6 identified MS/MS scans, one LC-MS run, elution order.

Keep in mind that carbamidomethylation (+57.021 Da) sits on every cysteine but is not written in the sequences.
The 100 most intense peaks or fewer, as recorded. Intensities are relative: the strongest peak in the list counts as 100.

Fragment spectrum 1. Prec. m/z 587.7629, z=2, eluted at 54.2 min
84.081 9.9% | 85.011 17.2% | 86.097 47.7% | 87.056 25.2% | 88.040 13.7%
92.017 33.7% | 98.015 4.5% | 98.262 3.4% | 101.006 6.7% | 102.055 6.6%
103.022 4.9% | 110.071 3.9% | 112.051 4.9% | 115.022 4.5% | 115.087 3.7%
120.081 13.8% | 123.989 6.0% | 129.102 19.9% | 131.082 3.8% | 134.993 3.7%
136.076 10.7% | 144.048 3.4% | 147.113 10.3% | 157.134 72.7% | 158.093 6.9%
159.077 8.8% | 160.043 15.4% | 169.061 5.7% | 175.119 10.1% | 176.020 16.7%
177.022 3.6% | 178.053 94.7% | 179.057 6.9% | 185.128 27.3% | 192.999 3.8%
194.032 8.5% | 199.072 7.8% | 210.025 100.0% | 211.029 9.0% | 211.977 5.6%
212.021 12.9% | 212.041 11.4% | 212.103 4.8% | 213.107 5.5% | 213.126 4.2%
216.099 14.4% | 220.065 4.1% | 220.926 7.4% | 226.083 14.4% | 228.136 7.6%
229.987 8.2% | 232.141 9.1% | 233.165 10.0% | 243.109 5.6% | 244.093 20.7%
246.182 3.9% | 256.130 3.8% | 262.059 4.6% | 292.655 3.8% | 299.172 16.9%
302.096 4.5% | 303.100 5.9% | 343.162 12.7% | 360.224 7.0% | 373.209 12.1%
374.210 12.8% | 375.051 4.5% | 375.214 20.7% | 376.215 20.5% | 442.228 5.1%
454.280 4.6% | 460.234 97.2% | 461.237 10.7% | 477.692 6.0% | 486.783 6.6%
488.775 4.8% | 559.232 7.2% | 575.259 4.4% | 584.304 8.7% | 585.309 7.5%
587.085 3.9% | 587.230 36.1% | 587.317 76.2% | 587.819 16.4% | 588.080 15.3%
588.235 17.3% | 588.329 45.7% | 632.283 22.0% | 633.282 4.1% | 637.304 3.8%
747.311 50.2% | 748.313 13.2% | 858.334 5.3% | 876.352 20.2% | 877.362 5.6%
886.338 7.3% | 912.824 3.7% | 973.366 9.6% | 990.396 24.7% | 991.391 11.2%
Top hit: ALNEN[+0.9840]GDPMGR (99%)
Share of listed intensity explained: 34%
Residues the ladder does not order: A1-L2, P8-M9
Annotation: imm L/I = 86.097, imm N = 87.056, imm D = 88.040, imm E = 102.055, a2 = 157.134, y1-NH3 = 158.093, y1 = 175.119, b2 = 185.128, y2 = 232.141, b3 = 299.172, int. EN[+0.9840]G = 302.096, y4 = 460.234, y4 iso1 = 461.237, y5 = 575.259, y6 = 632.283, y6 iso1 = 633.282, y7 = 747.311, y7 iso1 = 748.313, y8 = 876.352, y8 iso1 = 877.362, y9-NH3 = 973.366, y9 = 990.396, y9 iso1 = 991.391

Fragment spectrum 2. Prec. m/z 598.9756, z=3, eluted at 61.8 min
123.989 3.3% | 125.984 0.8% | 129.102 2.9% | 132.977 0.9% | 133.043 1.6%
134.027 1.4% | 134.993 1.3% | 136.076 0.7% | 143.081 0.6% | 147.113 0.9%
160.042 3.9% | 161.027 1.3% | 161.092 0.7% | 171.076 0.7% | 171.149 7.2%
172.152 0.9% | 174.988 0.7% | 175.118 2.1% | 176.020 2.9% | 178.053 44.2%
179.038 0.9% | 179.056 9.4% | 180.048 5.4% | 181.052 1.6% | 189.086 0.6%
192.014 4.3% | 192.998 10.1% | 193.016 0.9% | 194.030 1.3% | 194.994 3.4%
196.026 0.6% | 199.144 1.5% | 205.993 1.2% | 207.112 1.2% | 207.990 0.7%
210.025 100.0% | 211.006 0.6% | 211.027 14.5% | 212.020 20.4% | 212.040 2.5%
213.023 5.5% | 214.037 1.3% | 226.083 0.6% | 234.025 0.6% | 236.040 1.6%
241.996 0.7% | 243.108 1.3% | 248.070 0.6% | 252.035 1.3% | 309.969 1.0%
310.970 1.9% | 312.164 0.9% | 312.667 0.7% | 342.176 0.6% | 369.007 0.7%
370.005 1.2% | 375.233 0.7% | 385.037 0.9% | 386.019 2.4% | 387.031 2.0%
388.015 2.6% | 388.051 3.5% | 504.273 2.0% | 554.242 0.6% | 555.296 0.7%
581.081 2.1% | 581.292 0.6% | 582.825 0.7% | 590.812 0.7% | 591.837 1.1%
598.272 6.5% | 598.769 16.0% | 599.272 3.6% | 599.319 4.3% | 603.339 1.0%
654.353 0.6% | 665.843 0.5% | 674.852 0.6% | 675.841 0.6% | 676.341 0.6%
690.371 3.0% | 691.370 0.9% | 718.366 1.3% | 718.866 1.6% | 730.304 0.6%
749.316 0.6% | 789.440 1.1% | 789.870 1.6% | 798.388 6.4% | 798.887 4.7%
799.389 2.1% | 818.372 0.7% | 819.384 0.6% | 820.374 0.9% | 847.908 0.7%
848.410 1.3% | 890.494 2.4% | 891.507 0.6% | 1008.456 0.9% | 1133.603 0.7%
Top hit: VVCSTNDKTVSVEVTR picked at isotope +1 (90%)
Share of listed intensity explained: 12%
Residues the ladder does not order: T5-N6, D7-K8, V14-T15
Annotation: imm C(cam) = 133.043, a2 = 171.149, a2 iso1 = 172.152, y1 = 175.118, b2 = 199.144, y3 = 375.233, y4 = 504.273, y5 = 603.339, y12-H2O++ = 665.843, y12++ = 674.852, y6 = 690.371, y6 iso1 = 691.370, y13++ = 718.366, y13++ iso1 = 718.866, y7 = 789.440, y14-NH3++ = 789.870, y14++ = 798.388, y14++ iso1 = 798.887, y14++ iso2 = 799.389, y15++ = 847.908, y15++ iso1 = 848.410, y8 = 890.494, y10 = 1133.603

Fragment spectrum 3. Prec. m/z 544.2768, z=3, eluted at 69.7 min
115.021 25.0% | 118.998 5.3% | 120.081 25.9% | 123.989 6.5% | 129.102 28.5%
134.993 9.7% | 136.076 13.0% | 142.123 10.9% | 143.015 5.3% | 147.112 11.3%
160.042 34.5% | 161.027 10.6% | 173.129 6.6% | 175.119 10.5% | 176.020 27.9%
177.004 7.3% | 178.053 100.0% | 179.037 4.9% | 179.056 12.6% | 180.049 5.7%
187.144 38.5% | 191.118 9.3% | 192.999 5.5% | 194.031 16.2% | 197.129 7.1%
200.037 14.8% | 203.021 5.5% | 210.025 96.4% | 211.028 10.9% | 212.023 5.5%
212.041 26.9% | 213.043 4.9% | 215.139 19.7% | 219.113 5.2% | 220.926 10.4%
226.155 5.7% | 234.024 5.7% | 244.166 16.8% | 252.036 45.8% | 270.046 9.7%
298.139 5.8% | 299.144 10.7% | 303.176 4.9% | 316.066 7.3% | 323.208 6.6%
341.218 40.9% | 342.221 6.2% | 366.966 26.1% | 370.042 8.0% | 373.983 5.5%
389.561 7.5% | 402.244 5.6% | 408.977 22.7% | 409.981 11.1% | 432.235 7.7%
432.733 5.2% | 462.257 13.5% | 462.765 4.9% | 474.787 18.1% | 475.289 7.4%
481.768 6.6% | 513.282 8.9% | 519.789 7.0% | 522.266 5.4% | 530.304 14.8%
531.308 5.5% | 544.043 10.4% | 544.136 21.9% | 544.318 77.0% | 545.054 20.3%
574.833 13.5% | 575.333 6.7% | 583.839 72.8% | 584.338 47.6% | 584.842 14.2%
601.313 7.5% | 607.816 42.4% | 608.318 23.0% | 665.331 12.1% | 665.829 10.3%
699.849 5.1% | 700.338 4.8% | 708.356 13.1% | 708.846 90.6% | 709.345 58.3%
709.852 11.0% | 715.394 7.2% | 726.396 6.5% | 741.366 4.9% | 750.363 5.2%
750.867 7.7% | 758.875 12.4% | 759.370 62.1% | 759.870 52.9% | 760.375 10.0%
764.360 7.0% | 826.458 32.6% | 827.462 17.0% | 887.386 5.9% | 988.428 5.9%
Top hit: ITSN[+0.9840]GQRDLDQVAGR (99%)
Share of listed intensity explained: 28%
Residues the ladder does not order: G5-D10
Annotation: y1 = 175.119, a2 = 187.144, b2-H2O = 197.129, b2 = 215.139, y3 = 303.176, y4 = 402.244, y5-NH3 = 513.282, y5 = 530.304, y5 iso1 = 531.308, y11++ = 607.816, y11++ iso1 = 608.318, y12++ = 665.331, y12++ iso1 = 665.829, b13++ = 700.338, y13++ = 708.846, y13++ iso1 = 709.345, y13++ iso2 = 709.852, y14-H2O++ = 750.363, y14-H2O++ iso1 = 750.867, y14++ = 759.370, y14++ iso1 = 759.870, y14++ iso2 = 760.375

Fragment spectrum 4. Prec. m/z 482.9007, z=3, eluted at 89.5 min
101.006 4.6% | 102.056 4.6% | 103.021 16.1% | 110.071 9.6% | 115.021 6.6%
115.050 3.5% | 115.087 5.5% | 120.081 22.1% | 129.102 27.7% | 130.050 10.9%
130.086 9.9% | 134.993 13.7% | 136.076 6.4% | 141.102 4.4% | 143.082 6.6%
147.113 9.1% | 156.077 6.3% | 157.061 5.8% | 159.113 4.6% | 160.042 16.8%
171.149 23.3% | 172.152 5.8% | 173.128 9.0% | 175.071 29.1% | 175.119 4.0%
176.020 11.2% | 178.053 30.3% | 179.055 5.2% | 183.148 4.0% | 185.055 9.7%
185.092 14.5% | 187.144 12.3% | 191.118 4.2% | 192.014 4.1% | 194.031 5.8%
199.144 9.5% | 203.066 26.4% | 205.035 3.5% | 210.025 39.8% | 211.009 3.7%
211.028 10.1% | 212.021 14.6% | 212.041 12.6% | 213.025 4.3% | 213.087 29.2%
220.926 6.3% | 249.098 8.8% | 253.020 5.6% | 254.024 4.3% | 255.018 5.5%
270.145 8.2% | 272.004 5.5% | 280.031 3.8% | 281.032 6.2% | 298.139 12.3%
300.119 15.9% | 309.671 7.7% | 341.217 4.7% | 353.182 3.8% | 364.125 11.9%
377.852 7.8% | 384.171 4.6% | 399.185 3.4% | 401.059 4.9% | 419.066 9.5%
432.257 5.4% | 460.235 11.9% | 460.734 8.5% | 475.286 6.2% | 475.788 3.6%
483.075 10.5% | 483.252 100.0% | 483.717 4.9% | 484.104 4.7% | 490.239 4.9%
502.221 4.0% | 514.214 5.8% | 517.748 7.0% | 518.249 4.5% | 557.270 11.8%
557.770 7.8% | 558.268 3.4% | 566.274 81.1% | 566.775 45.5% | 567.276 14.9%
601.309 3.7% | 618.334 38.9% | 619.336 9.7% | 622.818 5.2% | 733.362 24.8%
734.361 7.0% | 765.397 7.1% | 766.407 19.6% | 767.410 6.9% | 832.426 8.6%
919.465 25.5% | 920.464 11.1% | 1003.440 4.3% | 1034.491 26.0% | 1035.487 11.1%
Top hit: DSLPDSVDWREK (99%)
Share of listed intensity explained: 45%
Residues the ladder does not order: D1-S2, R10-E11
Annotation: imm E = 102.056, y1-H2O = 129.102, y1-NH3 = 130.086, y1 = 147.113, a2 = 175.071, b2-H2O = 185.055, b2 = 203.066, b3-H2O = 298.139, int. PDS = 300.119, y4++ = 309.671, y9+++ = 377.852, int. PDSV = 399.185, y3 = 432.257, y7++ = 460.235, y7++ iso1 = 460.734, int. PDSVD = 514.214, y8++ = 517.748, y8++ iso1 = 518.249, y9-H2O++ = 557.270, y9-H2O++ iso1 = 557.770, y9-H2O++ iso2 = 558.268, y9++ = 566.274, y9++ iso1 = 566.775, y9++ iso2 = 567.276, y4-NH3 = 601.309, y4 = 618.334, y4 iso1 = 619.336, y10++ = 622.818, y5 = 733.362, y5 iso1 = 734.361, y6 = 832.426, y7 = 919.465, y7 iso1 = 920.464, y8 = 1034.491, y8 iso1 = 1035.487

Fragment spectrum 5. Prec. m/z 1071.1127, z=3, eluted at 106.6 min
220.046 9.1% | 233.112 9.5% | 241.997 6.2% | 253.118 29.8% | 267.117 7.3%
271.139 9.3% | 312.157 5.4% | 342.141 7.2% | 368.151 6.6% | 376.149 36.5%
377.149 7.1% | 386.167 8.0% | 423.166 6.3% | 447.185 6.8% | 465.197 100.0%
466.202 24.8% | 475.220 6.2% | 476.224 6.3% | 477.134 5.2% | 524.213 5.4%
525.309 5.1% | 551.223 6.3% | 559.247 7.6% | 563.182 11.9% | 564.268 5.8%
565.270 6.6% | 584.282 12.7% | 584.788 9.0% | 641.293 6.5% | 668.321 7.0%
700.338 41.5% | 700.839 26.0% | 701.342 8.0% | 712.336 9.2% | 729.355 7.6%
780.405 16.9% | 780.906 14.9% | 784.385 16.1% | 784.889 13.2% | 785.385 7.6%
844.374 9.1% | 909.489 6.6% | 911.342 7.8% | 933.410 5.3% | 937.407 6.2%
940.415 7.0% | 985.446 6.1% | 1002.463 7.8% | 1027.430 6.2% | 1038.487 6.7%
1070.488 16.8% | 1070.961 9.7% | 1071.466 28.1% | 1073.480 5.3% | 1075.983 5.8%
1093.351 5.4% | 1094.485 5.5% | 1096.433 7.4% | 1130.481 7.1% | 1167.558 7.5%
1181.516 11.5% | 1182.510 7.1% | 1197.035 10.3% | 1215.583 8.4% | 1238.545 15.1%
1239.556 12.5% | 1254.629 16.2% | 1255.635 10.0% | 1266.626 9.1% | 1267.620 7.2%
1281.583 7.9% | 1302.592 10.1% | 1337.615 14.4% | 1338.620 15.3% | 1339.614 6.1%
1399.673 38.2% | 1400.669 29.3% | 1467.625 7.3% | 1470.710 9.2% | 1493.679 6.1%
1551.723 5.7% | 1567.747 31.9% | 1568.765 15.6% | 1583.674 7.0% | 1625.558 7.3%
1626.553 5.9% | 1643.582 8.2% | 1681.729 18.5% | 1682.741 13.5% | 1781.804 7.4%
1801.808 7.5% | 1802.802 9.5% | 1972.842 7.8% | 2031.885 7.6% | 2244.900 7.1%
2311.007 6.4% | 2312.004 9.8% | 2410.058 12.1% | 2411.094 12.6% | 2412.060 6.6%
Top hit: MYQGAGGDMGGAMDDDAPAPSGGSGAGPKIEEVD picked at isotope +1 (90%)
Share of listed intensity explained: 27%
Residues the ladder does not order: M1-Q3, G4-A5, G6-M9, G10-A12, M13-A17, G22-E32, V33-D34
Annotation: y2 = 233.112, a2 = 267.117, int. PSGGS = 386.167, b3 = 423.166, b5 = 551.223, y15++ = 700.338, y15++ iso1 = 700.839, y15++ iso2 = 701.342, y17++ = 784.385, y17++ iso1 = 784.889, y17++ iso2 = 785.385, b9 = 911.342, b12 = 1096.433, y13 = 1215.583, y14 = 1302.592, y15 = 1399.673, y15 iso1 = 1400.669, y16 = 1470.710, y17 = 1567.747, b17-H2O = 1625.558, b17-H2O iso1 = 1626.553, b17 = 1643.582

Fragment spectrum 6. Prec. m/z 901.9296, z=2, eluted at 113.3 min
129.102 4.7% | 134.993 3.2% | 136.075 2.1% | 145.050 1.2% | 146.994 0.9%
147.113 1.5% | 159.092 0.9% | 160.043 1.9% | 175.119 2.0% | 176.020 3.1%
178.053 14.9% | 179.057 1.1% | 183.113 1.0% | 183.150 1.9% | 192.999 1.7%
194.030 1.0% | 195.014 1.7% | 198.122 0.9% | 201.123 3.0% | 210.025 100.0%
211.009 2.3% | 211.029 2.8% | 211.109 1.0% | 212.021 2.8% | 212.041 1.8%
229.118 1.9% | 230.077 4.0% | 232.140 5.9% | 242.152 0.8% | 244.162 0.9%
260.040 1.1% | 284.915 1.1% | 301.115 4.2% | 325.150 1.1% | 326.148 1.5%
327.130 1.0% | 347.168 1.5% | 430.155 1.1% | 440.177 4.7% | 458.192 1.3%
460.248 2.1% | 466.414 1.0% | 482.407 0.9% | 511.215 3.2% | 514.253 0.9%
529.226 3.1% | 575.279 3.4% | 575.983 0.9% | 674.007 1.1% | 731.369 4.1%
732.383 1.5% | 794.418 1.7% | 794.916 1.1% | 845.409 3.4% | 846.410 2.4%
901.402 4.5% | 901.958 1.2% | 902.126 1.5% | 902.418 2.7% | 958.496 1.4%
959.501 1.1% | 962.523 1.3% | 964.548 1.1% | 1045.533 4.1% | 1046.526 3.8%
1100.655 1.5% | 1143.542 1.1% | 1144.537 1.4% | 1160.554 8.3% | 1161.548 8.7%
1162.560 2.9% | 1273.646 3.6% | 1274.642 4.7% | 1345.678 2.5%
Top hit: EVNDAIDSLNGVDLDGR picked at isotope +1 (99%)
Share of listed intensity explained: 30%
Residues the ladder does not order: E1-V2, N3-D4, G11-V12
Annotation: y1 = 175.119, a2 = 201.123, b2-H2O = 211.109, b2 = 229.118, y2 = 232.140, int. NDA = 301.115, b3-H2O = 325.150, y3 = 347.168, b4-H2O = 440.177, b4 = 458.192, y4 = 460.248, b5-H2O = 511.215, b5 = 529.226, y5 = 575.279, y7 = 731.369, y8 = 845.409, y8 iso1 = 846.410, y9 = 958.496, y9 iso1 = 959.501, y10 = 1045.533, y11 = 1160.554, y11 iso1 = 1161.548, y11 iso2 = 1162.560, y12 = 1273.646, y12 iso1 = 1274.642

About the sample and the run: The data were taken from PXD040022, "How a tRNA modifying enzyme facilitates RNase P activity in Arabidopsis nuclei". The sample derives from Nicotiana benthamiana. The study examines protein partners of Arabidopsis nuclear RNase P and RNase Z, focusing on the tRNA methyltransferase TRM1A. Tagged Arabidopsis TRM1A (CFP-HA) was transiently expressed in Nicotiana benthamiana leaves, alone or together with FLAG-tagged nuclear RNase Z (TRZ3), and co-purifying proteins were identified by immunoprecipitation and mass spectrometry in triplicate. Conditions of this sample: material: leaves; extract: immunoprecipitation. Cleavage enzyme: trypsin. Acquired on Q Exactive.